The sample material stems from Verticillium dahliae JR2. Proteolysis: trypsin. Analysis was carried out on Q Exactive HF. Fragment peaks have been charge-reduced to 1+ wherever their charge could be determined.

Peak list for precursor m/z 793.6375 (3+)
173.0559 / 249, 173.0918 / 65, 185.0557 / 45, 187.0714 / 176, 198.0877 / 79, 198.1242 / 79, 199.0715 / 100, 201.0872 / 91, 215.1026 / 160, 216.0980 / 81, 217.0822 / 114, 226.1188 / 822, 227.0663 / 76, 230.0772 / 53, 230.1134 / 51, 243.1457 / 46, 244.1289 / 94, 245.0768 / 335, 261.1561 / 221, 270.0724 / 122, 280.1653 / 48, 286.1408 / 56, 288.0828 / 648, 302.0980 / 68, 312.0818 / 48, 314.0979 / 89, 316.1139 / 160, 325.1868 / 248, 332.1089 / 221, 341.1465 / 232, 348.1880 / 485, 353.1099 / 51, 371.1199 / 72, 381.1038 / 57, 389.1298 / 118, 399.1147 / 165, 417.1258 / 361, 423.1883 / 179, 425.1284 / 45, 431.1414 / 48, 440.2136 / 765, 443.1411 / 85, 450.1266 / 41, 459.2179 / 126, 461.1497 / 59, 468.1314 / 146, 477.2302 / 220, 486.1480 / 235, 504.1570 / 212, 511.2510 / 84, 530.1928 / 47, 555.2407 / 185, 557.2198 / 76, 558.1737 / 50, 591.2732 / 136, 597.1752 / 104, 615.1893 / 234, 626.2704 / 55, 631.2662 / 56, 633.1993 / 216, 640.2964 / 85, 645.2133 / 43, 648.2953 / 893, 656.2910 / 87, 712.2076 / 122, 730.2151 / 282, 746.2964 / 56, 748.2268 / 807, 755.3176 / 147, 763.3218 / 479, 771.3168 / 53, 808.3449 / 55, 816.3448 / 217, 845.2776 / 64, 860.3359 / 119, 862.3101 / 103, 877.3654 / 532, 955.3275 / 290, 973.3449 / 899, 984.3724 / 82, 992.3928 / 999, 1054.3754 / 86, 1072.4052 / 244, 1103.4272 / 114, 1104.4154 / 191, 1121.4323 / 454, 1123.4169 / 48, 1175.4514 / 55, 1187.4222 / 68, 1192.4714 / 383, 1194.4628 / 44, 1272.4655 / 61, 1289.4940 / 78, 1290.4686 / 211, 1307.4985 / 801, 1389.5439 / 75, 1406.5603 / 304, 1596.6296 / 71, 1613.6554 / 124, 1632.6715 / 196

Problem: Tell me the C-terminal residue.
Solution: Lysine, K.

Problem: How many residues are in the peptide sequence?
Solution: The peptide is 22 residues long.

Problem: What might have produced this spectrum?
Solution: {"N[Deamidated]GDESEDPQVDAEDNDGNESNK": "99%"}

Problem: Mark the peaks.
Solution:
992.3928 → y9
973.3449 → b9
648.2953 → y6
226.1188 → int. PQ
748.2268 → b7
1307.4985 → y12
440.2136 → int. DPQV
288.0828 → b3
877.3654 → y8
348.1880 → y3
763.3218 → y7
1121.4323 → y10
1192.4714 → y11
417.1258 → b4
245.0768 → int. DE
1406.5603 → y13
955.3275 → b9-H2O
730.2151 → b7-H2O
173.0559 → b2
325.1868 → int. PQV
1072.4052 → b10
486.1480 → b5-H2O
615.1893 → b6-H2O
341.1465 → int. DPQ
332.1089 → int. DES
261.1561 → y2
477.2302 → y4
816.3448 → y15 2+
633.1993 → b6
504.1570 → b5
1290.4686 → y12-NH3
1104.4154 → y10-NH3
187.0714 → int. DA
399.1147 → b4-H2O
215.1026 → int. VD
316.1139 → int. DAE
591.2732 → y5
459.2179 → y4-H2O
1613.6554 → y15-H2O
270.0724 → b3-H2O
860.3359 → y8-NH3
389.1298 → a4
1103.4272 → y10-H2O
217.0822 → int. ES
199.0715 → int. ES-H2O
244.1289 → y2-NH3
201.0872 → int. AE
314.0979 → int. DES-H2O
640.2964 → int. PQVDAE
511.2510 → int. PQVDA
198.1242 → int. PQ-CO
1289.4940 → y12-H2O
227.0663 → int. DE-H2O
1389.5439 → y13-NH3
302.0980 → int. GDE
173.0918 → int. AE-CO
845.2776 → b8
461.1497 → int. DESE
631.2662 → y6-NH3
746.2964 → y7-NH3
286.1408 → int. VDA
1175.4514 → y11-NH3
230.0772 → int. DN
230.1134 → y4-H2O 2+
431.1414 → int. DAED
243.1457 → y2-H2O

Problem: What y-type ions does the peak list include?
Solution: y2, y3, y4, y5, y6, y7, y8, y9, y10, y11, y12, y13 and y15.

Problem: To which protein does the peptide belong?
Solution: ATP-dependent RNA helicase DOB1 (BJF96_g3877, A0AA44WN79), residues 71 to 92 (other genes whose proteins hold it: 1).